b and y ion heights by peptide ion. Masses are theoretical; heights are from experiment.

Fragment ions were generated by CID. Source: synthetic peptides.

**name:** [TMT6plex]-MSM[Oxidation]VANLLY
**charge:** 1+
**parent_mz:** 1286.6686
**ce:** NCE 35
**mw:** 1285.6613
448.243; 2% (b2+) / 595.278; 7% (b3+) / 694.347; 13% (b4+) / 765.384; 12% (b5+) / 879.427; 30% (b6+)
992.511; 74% (b7+) / 1105.595; 100% (b8+)

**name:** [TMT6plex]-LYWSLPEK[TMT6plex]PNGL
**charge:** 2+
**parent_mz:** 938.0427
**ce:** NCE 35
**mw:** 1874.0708
343.254; 12% (b1+) / 400.219; 2% (y4+) / 506.318; 22% (b2+) / 692.397; 20% (b3+) / 738.437; 64% (b8++)
757.477; 22% (y5+) / 779.429; 34% (b4+) / 786.963; 2% (b9++) / 843.985; 19% (b10++) / 872.495; 10% (b11++)
886.520; 3% (y6+) / 892.513; 54% (b5+) / 983.572; 100% (y7+) / 989.566; 1% (b6+) / 1096.656; 16% (y8+)
1118.608; 15% (b7+) / 1183.688; 26% (y9+) / 1369.768; 18% (y10+) / 1475.866; 7% (b8+) / 1532.831; 14% (y11+)

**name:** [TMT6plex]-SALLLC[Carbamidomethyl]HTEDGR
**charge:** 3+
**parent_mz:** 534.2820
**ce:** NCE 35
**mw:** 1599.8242
232.140; 39% (y2+) / 347.167; 3% (y3+) / 357.662; 8% (y6++) / 388.239; 2% (b2+) / 437.677; 6% (y7++)
476.210; 7% (y4+) / 494.219; 5% (y8++) / 501.323; 11% (b3+) / 512.794; 9% (b7++) / 563.318; 10% (b8++)
577.258; 23% (y5+) / 614.407; 28% (b4+) / 627.839; 5% (b9++) / 642.822; 3% (y11++) / 685.353; 100% (b10++)
713.864; 2% (b11++) / 714.317; 19% (y6+) / 727.492; 22% (b5+) / 874.347; 7% (y7+) / 887.522; 14% (b6+)
987.431; 1% (y8+)

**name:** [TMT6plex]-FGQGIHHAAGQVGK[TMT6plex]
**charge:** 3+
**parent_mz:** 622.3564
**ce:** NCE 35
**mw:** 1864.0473
376.276; 8% (y1+) / 377.239; 3% (b1+) / 430.264; 1% (y7++) / 433.297; 62% (y2+) / 434.260; 13% (b2+)
435.245; 24% (b6++) / 498.793; 30% (y8++) / 503.775; 51% (b7++) / 532.366; 38% (y3+) / 539.293; 72% (b8++)
562.319; 6% (b3+) / 567.323; 8% (y9++) / 574.812; 43% (b9++) / 603.323; 29% (b10++) / 652.375; 2% (y11++)
660.424; 15% (y4+) / 667.352; 72% (b11++) / 716.886; 36% (b12++) / 717.446; 100% (y5+) / 732.424; 27% (b5+)
744.915; 3% (y13++) / 745.397; 9% (b13++) / 788.483; 74% (y6+) / 859.520; 47% (y7+) / 869.483; 66% (b6+)
996.579; 6% (y8+) / 1006.542; 3% (b7+)

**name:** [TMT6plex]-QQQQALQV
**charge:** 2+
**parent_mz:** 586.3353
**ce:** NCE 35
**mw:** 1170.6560
246.145; 34% (y2+) / 359.229; 12% (y3+) / 430.266; 6% (y4+) / 486.287; 6% (b2+) / 558.325; 9% (y5+)
614.346; 9% (b3+) / 742.405; 22% (b4+) / 813.442; 62% (b5+) / 814.442; 28% (y7+) / 926.526; 100% (b6+)

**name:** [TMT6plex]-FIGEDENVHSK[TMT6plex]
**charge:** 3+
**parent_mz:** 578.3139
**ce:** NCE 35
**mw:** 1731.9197
300.687; 35% (y3++) / 350.221; 6% (y4++) / 376.276; 21% (y1+) / 377.239; 7% (b1+) / 407.243; 9% (y5++)
463.308; 100% (y2+) / 471.764; 29% (y6++) / 490.323; 8% (b2+) / 529.277; 6% (y7++) / 547.344; 3% (b3+)
600.367; 59% (y3+) / 622.309; 7% (y9++) / 635.817; 32% (b9++) / 676.387; 15% (b4+) / 678.852; 4% (y10++)
679.333; 14% (b10++) / 699.435; 4% (y4+) / 791.414; 40% (b5+) / 813.478; 1% (y5+) / 920.456; 15% (b6+)
1034.499; 28% (b7+) / 1133.568; 27% (b8+)

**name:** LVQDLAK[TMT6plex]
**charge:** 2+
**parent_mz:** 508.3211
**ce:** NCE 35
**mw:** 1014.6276
213.160; 4% (b2+) / 341.218; 8% (b3+) / 376.276; 67% (y1+) / 402.245; 52% (y5++) / 447.313; 100% (y2+)
451.779; 2% (y6++) / 456.245; 11% (b4+) / 560.397; 12% (y3+) / 569.329; 45% (b5+) / 640.366; 32% (b6+)
675.424; 20% (y4+) / 803.482; 7% (y5+)

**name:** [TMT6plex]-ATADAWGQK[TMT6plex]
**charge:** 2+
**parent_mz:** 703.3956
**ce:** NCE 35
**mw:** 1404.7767
301.207; 10% (b1+) / 374.221; 2% (y4++) / 376.276; 18% (y1+) / 402.255; 8% (b2+) / 473.292; 8% (b3+)
504.334; 6% (y2+) / 561.356; 36% (y3+) / 588.319; 100% (b4+) / 659.356; 24% (b5+) / 747.435; 20% (y4+)
818.472; 94% (y5+) / 845.435; 16% (b6+) / 902.457; 6% (b7+) / 933.499; 13% (y6+) / 1004.536; 11% (y7+)
1030.516; 11% (b8+) / 1105.584; 16% (y8+)

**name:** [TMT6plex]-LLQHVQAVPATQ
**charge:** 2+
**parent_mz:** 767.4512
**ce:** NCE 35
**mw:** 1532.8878
248.124; 10% (y2+) / 343.254; 2% (b1+) / 416.214; 51% (y4+) / 474.795; 4% (b6++) / 475.756; 1% (y9++)
510.314; 15% (b7++) / 515.282; 6% (y5+) / 539.786; 2% (y10++) / 559.848; 36% (b8++) / 584.397; 4% (b3+)
586.320; 4% (y6+) / 596.328; 5% (y11++) / 608.374; 6% (b9++) / 643.893; 9% (b10++) / 694.417; 14% (b11++)
714.378; 13% (y7+) / 721.456; 11% (b4+) / 813.446; 3% (y8+) / 820.524; 7% (b5+) / 948.583; 8% (b6+)
950.505; 4% (y9+) / 1019.620; 14% (b7+) / 1078.564; 2% (y10+) / 1118.688; 100% (b8+) / 1191.648; 1% (y11+)
1286.778; 2% (b10+)